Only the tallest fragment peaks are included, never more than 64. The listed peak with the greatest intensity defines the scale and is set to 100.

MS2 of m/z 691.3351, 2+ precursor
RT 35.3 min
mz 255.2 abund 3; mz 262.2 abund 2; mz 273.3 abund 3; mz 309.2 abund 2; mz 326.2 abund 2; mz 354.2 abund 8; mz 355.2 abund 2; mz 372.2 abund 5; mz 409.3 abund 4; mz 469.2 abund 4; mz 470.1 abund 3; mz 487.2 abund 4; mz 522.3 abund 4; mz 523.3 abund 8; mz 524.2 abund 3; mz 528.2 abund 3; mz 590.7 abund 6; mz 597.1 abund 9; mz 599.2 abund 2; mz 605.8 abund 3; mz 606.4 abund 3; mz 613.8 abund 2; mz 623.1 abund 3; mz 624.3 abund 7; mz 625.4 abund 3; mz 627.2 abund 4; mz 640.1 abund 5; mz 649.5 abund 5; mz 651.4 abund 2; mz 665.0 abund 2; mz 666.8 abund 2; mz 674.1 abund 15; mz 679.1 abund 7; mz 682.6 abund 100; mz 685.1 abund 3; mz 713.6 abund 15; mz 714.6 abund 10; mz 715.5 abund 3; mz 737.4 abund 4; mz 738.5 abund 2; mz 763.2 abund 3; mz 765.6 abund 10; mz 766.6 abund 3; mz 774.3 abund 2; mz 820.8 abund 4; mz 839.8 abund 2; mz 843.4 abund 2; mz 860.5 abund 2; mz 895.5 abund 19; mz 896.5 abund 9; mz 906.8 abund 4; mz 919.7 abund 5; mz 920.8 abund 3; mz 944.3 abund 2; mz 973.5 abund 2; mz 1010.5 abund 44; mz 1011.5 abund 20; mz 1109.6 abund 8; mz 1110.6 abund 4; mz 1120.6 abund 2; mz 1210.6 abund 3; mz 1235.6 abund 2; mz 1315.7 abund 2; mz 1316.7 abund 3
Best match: GNTVDPFELFDK
Est. probability: 0.99
Competing matches: nothing close
Molecular formula: C63H92N14O21; Precursor mass error: -0.4 ppm; Explained intensity: 64%; Cleavages seen: 9 of 11; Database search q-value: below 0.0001; Protein match: Isoleucine--tRNA ligase (ileS, A0AAC9W1N0); Position in protein: 602-613; Observed mass: 1380.656 Da
Matched peaks: 682.6 -> p-H2O^2+, 1010.5 -> y8, 1011.5 -> y8 isotope, 895.5 -> y7, 713.6 -> b7-H2O, 896.5 -> y7 isotope, 597.1 -> y10-H2O^2+, 354.2 -> b4-H2O, 1109.6 -> y9, 372.2 -> b4, 469.2 -> b5-H2O, 1110.6 -> y9 isotope, 487.2 -> b5, 409.3 -> y3, 522.3 -> y4, 1210.6 -> y10, 255.2 -> b3-H2O, 273.3 -> b3, 973.5 -> b9, 1235.6 -> b11, 262.2 -> y2, 651.4 -> y5, 860.5 -> b8, 1120.6 -> b10, 843.4 -> b8-NH3

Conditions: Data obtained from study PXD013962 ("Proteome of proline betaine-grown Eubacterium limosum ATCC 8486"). Sample origin: Eubacterium limosum. Conditions of this sample: strain: ATCC 8486; material: cells; medium: defined medium with 50 mM proline betaine; treatment: growth substrate proline betaine. The proteins underwent trypsin digestion. MS instrument: Orbitrap Fusion. Fragment masses are of low resolution, good to about 0.5 m/z.